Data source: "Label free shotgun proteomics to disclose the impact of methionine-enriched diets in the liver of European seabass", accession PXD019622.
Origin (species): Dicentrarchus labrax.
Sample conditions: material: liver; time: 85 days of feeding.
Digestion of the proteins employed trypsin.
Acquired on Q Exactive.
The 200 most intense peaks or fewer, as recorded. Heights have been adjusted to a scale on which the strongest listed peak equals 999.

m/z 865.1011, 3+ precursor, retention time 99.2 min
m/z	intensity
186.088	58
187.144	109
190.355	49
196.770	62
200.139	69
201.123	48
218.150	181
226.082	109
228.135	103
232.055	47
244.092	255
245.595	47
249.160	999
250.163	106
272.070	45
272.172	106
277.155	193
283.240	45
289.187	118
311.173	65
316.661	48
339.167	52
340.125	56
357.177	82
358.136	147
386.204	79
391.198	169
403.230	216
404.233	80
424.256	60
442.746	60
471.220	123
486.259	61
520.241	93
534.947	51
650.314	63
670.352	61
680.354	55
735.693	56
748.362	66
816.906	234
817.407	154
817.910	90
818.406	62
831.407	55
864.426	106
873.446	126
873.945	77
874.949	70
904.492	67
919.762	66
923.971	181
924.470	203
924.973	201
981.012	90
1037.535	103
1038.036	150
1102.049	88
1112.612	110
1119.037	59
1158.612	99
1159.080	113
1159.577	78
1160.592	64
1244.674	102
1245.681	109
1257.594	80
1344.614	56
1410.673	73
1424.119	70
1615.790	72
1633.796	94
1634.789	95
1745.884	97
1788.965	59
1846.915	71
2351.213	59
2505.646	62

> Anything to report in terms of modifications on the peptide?
Yes. To be listed: carbamidomethylation on C17.

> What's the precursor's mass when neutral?
With 1.00728 as the proton mass, (m/z − 1.00728) × 3 = 2592.281 Da.

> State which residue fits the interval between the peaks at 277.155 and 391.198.
The difference is 114.043, which corresponds to asparagine (N), residue mass 114.043.

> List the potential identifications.
- YINENLTIGTDDLGREC(+57.02)LINAAK, 99%

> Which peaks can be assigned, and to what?
186.09 = internal NA; 200.14 = y2-18; 201.12 = y2-17; 218.15 = y2; 226.08 = internal NE-18; 228.14 = internal IN; 244.09 = internal NE; 249.16 = a2; 250.16 = a2 M+1; 277.16 = b2; 289.19 = y3; 339.17 = internal INE-18; 340.13 = internal NEN-18; 357.18 = internal INE; 358.14 = internal NEN; 386.20 = y4-17; 391.20 = b3; 403.23 = y4; 404.23 = y4 M+1; 471.22 = internal INEN; 520.24 = b4; 680.35 = y12(2+); 816.91 = y15(2+); 817.41 = y15(2+) M+1; 817.91 = y15(2+) M+2; 818.41 = y15(2+) M+3; 873.45 = y16(2+); 873.95 = y16(2+) M+1; 923.97 = y17(2+); 924.47 = y17(2+) M+1; 924.97 = y17(2+) M+2; 1037.54 = y19(2+); 1038.04 = y19(2+) M+1; 1102.05 = y20(2+); 1159.08 = y21(2+); 1159.58 = y21(2+) M+1; 1244.67 = y11; 1245.68 = y11 M+1; 1745.88 = y16

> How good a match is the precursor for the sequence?
Calc. m/z 865.1024, error -1.5 ppm.

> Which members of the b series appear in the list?
b2, b3 and b4.